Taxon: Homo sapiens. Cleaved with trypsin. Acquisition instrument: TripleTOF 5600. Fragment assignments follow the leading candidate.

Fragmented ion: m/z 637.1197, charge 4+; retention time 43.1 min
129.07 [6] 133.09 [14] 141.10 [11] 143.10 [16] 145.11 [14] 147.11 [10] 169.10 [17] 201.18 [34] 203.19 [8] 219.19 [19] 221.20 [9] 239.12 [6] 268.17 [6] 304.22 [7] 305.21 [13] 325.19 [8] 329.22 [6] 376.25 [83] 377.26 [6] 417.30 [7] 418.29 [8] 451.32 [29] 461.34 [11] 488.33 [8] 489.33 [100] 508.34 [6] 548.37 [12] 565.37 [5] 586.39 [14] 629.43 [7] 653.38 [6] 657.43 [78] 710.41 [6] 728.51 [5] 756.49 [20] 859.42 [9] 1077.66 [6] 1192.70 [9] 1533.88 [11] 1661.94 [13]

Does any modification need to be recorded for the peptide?
Yes, it carries an iTRAQ 8-plex tag on the N-terminus and an iTRAQ 8-plex tag on K17.

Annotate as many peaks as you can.
- 451.32: y(1) +K(itraq8)
- 417.30: y(4)²⁺ +LIR
- 1077.66: y(6) +ED
- 1192.70: y(7) +D
- 653.38: y(8)²⁺ +L
- 710.41: y(9)²⁺ +N
- 1661.94: y(11) +QN
- 376.25: b(1) +(itraq8)-A
- 489.33: b(2) +L
- 586.39: b(3) +P
- 657.43: b(4) +A
- 756.49: b(5) +V
- 461.34: a(2)
- 629.43: a(4)
- 141.10: int PA-CO
- 169.10: int PA
- 305.21: whole tag

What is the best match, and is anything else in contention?
* (itraq8)-ALPAVQQNNLDEDLIRK(itraq8) [99%]

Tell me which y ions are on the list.
y1, y4, y6, y7, y8, y9 and y11.

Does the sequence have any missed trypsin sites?
Missed sites: 1, after R16.